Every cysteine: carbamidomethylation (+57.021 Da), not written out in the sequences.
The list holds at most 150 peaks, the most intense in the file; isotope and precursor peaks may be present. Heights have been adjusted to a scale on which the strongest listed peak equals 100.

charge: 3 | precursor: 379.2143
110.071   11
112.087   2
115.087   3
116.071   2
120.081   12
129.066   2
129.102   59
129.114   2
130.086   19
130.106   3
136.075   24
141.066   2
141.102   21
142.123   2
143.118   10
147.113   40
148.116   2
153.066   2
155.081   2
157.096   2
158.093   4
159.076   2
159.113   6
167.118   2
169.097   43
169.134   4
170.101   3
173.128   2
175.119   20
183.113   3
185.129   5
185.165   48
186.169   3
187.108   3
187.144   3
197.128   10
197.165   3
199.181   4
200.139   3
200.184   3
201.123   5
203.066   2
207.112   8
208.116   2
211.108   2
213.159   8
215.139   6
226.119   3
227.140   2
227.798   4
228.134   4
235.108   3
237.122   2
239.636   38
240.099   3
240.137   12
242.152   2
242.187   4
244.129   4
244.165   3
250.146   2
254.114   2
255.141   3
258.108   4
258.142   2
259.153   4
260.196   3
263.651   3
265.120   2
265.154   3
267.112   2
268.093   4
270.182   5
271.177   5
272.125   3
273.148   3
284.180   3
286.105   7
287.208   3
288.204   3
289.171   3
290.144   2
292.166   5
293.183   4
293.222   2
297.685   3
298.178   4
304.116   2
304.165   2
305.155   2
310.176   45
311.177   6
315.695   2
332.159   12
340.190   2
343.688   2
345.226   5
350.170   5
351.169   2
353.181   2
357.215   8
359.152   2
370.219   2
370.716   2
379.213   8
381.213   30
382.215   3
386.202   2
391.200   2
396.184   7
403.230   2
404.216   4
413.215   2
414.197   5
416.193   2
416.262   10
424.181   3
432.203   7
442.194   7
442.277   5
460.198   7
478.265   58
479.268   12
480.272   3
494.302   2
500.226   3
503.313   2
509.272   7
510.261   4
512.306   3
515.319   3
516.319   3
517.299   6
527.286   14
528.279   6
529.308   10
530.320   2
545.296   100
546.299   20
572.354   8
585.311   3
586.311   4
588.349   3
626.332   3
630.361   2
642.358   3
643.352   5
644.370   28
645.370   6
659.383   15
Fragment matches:
ion	m/z
y1 +K	147.113
y2 +Y	310.176
y3 +A	381.213
y4 +P	478.265
y4++	239.636
b2 +IK	242.187
b3 +D	357.215
b5 +ST	545.296
b5++	273.148
y1-H2O	129.102
y1-NH3	130.086
y2-H2O	292.166
b3-NH3	340.190
b5-H2O	527.286
a5	517.299
int. DST-H2O	286.105
int. DST	304.116
int. PAY	332.159
imm(Y)	136.075
y1-H2O isotope	130.106
y1 isotope	148.116
y4++ isotope	240.137
y2 isotope	311.177
y3 isotope	382.215
y4 isotope	479.268
y4 2nd isotope	480.272
b5 isotope	546.299
Putative peptide: IKDSTLPAYK (strong)
Mods: none
Molecular formula: C52H86N12O16
Theoretical neutral mass: 1134.6285 Da
Precursor mass error: -6.5 ppm
Matched intensity: 47%
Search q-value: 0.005
Protein match: Large ribosomal subunit protein uL3m (Mrpl3, Q99N95)
Location: 299-308
Taxon: Mus musculus
Measured neutral mass: 1134.621 Da
Order not fixed by the main ion series: I1-K2, S4-T5

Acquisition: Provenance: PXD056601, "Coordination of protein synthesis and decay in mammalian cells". The sample was taken from Mus musculus. Peptides were produced with trypsin as the protease. Spectra were recorded on Orbitrap Exploris 480 using HCD fragmentation.